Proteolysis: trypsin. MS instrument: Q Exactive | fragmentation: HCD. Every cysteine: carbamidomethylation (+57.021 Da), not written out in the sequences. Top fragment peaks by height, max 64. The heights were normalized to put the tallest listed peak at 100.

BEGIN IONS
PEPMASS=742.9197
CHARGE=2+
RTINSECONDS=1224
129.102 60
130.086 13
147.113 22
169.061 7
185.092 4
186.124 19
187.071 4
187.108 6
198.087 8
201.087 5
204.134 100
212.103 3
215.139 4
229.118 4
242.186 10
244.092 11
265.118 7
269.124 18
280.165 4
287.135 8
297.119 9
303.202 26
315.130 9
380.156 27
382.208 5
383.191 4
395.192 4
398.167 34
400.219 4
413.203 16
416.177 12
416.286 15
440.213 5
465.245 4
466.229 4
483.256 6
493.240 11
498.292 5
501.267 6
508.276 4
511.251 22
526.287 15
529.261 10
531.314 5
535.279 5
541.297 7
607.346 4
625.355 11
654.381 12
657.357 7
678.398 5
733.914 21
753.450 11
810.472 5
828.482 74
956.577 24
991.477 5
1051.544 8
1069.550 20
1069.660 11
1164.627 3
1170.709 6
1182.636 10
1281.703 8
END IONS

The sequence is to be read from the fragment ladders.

Precursor m/z = 742.9197, charge = 2+, neutral mass = 1483.825 Da.

In the y series, reading runs from the C-terminus and begins at water plus a proton (19.018):
y1 147.113: +128.095 = K
y2 204.134: +57.021 = G
y3 303.202: +99.068 = V
y4 416.286: +113.084 = L/I
y5 531.314: +115.028 = D
y? 828.482: +297.168 = a gap (residues unknown)
y? 956.577: +128.095 = K
y? 1069.660: +113.083 = L/I
y? 1170.709: +101.049 = T
Taking the last y ion from MH+ leaves 314.12 = a gap, perhaps Q + W

For the b series, read from the N-terminus and start from a proton (1.007):
b? 187.071: +186.064 = a gap, perhaps W, or A + D, or E + G
b? 244.092: +57.021 = G
b? 315.130: +71.038 = A
b? 416.177: +101.047 = T
b? 529.261: +113.084 = L/I
b? 657.357: +128.096 = K
b? 1069.550: +412.193 = a gap (residues unknown)
b? 1182.636: +113.086 = L/I
b? 1281.703: +99.067 = V
From the final b ion to the whole peptide (MH+ minus water): 185.12 = a gap, perhaps G + K

Reading, N- to C-terminus: [186.064 Da]GATLK[297.168 Da]DLVGK (unresolved stretches are given as masses). Leu and Ile weigh the same, so both are written L.

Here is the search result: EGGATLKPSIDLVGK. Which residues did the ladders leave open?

EG weighs 186.064, for the gap of 186.064.
PSI weighs 297.169, for the gap of 297.168.
Peptide mass: 1483.825 Da (calculated).

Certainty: confident
Ion assignments: 147.113 -> y1, 204.134 -> y2, 303.202 -> y3, 416.286 -> y4, 531.314 -> y5, 828.482 -> y8, 956.577 -> y9, 1069.660 -> y10, 1170.709 -> y11, 678.398 -> y14 2+, 187.071 -> b2, 244.092 -> b3, 315.130 -> b4, 416.177 -> b5, 529.261 -> b6, 657.357 -> b7, 1069.550 -> b11, 535.279 -> b11 2+, 1182.636 -> b12, 1281.703 -> b13, 129.102 -> y1-H2O, 130.086 -> y1-NH3, 186.124 -> y2-H2O, 187.108 -> y2-NH3, 810.472 -> y8-H2O, 169.061 -> b2-H2O, 297.119 -> b4-H2O, 398.167 -> b5-H2O, 511.251 -> b6-H2O, 1051.544 -> b11-H2O, 1164.627 -> b12-H2O, 287.135 -> a4, 501.267 -> a6, 733.914 -> p-H2O 2+, 185.092 -> internal PS, 215.139 -> internal TL, 229.118 -> internal ID, 242.186 -> internal LK, 413.203 -> internal PSID, 526.287 -> internal PSIDL, 625.355 -> internal PSIDLV